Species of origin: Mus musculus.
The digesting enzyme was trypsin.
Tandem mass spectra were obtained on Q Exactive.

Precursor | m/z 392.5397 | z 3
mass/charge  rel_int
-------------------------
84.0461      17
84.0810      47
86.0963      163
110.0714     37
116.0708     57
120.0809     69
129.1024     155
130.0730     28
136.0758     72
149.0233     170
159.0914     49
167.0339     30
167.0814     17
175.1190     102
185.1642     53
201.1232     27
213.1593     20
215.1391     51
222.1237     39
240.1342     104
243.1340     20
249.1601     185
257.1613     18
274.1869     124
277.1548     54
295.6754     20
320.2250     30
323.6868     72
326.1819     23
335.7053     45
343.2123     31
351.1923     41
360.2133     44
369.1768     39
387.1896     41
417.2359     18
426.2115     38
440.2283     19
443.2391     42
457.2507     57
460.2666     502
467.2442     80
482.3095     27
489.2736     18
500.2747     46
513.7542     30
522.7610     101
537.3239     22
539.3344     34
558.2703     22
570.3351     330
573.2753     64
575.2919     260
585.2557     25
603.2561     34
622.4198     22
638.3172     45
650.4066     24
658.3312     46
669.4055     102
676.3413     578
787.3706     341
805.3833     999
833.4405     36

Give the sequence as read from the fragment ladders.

Precursor record: m/z 392.5397 | charge 3+ | neutral mass 1174.597 Da.

The y-ion series, read from the C-terminus, with a start of 19.018 (water plus a proton):
y1 175.1190: +156.1012 = R
y2 274.1869: +99.0679 = V
y3 460.2666: +186.0797 = W
y4 575.2919: +115.0253 = D
y5 676.3413: +101.0494 = T
y6 805.3833: +129.0420 = E
Beyond the last y ion, up to the whole peptide (MH+): 370.22 = a gap of unknown composition

With a proton (1.007) as the starting point, the b ladder from the N-terminus reads:
b2 243.1340: +242.1267 = a gap (could be E + L/I, or K + N, in either order)
b4 500.2747: +257.1407 = a gap (could be E + K, or R + T, in either order)

Given the precursor mass, the b ion at 243.1340 and the y ion at 805.3833 break bonds that are 128.09 apart: K

Combined: [242.1267 Da]KETDWVR. These steps give only the mass of each gap.

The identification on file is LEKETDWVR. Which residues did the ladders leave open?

- LE: calculated 242.127, observed 242.1267
Total: 1174.598 Da calculated, 1174.597 Da from the precursor.

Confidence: 0.99
Interpreted peaks:
mz,ion
175.12,y1+
274.19,y2+
460.27,y3+
575.29,y4+
676.34,y5+
805.38,y6+
467.24,y7++
243.13,b2+
500.27,b4+
257.16,y2-NH3+
443.24,y3-NH3+
222.12,y3-NH3++
558.27,y4-NH3+
658.33,y5-H2O+
787.37,y6-H2O+
522.76,y8-H2O++
215.14,a2+
369.18,internal-EKE-H2O
387.19,internal-EKE
84.08,imm(K-NH3)
86.10,imm(L/I)
159.09,imm(W)